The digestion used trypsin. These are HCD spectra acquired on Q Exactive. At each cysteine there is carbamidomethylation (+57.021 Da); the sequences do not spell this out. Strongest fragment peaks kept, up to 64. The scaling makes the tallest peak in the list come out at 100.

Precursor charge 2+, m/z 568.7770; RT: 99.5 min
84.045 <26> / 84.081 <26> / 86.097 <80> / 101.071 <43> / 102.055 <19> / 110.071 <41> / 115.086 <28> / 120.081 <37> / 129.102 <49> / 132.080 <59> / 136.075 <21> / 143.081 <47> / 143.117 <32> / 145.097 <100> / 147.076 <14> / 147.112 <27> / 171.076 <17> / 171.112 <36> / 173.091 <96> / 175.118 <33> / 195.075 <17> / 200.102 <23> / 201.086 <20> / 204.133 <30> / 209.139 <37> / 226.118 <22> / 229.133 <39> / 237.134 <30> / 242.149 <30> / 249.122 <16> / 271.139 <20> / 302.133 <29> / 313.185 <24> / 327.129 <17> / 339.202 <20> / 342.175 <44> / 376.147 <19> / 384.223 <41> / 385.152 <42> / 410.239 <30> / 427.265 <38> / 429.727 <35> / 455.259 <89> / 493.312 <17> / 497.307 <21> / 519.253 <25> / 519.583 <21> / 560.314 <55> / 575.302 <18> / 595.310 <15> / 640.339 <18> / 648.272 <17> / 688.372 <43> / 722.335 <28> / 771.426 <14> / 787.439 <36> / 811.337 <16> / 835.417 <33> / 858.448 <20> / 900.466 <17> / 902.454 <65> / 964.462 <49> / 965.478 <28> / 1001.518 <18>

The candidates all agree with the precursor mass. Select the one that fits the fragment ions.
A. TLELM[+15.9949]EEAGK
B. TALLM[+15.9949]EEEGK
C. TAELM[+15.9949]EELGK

TAELM[+15.9949]EELGK (C). Compare the matched b and y ions: 2 for A, 4 for B and 8 for C.

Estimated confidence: 99%
Matched peaks:
- y1, 147.112
- y2, 204.133
- y5, 575.302
- y6, 722.335
- y7, 835.417
- y8, 964.462
- b2, 173.091
- b3, 302.133
- y1-H2O, 129.102
- y7-CH4SO, 771.426
- y8-CH4SO, 900.466
- a2, 145.097
- E-H2O immonium, 84.045
- K-NH3 immonium, 84.081
- L/I immonium, 86.097
- E immonium, 102.055